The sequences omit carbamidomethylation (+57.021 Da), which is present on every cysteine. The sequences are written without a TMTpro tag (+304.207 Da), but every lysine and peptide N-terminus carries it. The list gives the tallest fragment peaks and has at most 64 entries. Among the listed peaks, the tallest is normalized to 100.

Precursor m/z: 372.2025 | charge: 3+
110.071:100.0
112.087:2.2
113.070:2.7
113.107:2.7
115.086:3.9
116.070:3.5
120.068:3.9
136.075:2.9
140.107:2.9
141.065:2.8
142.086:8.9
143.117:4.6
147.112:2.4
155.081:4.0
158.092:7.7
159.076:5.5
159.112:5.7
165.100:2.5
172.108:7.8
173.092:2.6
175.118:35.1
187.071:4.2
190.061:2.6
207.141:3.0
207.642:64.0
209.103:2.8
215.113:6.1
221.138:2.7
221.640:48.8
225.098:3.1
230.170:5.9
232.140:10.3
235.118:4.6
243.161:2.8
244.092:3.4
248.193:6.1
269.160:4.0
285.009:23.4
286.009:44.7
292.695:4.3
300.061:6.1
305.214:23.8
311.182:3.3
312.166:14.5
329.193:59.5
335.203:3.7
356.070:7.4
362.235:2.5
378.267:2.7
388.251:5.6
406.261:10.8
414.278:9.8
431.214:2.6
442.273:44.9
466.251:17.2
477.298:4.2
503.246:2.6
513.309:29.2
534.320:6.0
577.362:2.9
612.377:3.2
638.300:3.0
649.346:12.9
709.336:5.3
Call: TAGDHPGR
Posterior probability: 99%
Modifications: only the fixed ones | Calculated monoisotopic mass: 1113.5852 Da | Error: +0.5 ppm | Source protein: Glutamine--fructose-6-phosphate aminotransferase [isomerizing] 1 (Gfpt1, P47856) | Protein positions: 313-320 | Neutral mass: 1113.586 Da
Assignments:
110.071:100.0 imm H
112.087:2.2 imm R-NH3
113.070:2.7 none
113.107:2.7 none
115.086:3.9 none
116.070:3.5 none
120.068:3.9 none
136.075:2.9 none
140.107:2.9 none
141.065:2.8 none
142.086:8.9 none
143.117:4.6 none
147.112:2.4 none
155.081:4.0 none
158.092:7.7 y1-NH3
159.076:5.5 none
159.112:5.7 none
165.100:2.5 y3 2+
172.108:7.8 none
173.092:2.6 none
175.118:35.1 y1
187.071:4.2 none
190.061:2.6 none
207.141:3.0 none
207.642:64.0 none
209.103:2.8 none
215.113:6.1 y2-NH3
221.138:2.7 none
221.640:48.8 none
225.098:3.1 none
230.170:5.9 none
232.140:10.3 y2
235.118:4.6 none
243.161:2.8 none
244.092:3.4 int AGD
248.193:6.1 none
269.160:4.0 none
285.009:23.4 none
286.009:44.7 none
292.695:4.3 none
300.061:6.1 none
305.214:23.8 tag ion
311.182:3.3 y3-H2O
312.166:14.5 y3-NH3
329.193:59.5 y3
335.203:3.7 none
356.070:7.4 none
362.235:2.5 none
378.267:2.7 a1
388.251:5.6 none
406.261:10.8 b1
414.278:9.8 none
431.214:2.6 none
442.273:44.9 none
466.251:17.2 y4
477.298:4.2 b2
503.246:2.6 none
513.309:29.2 none
534.320:6.0 b3
577.362:2.9 none
612.377:3.2 none
638.300:3.0 y6
649.346:12.9 b4
709.336:5.3 y7

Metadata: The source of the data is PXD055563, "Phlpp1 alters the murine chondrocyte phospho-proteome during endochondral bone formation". Sampled organism(s): Mus musculus. Recorded for this sample: material: chondrocytes; extract: total protein (unenriched); fraction: 03. Proteins were cut into peptides with trypsin. Acquired on Orbitrap Fusion Lumos.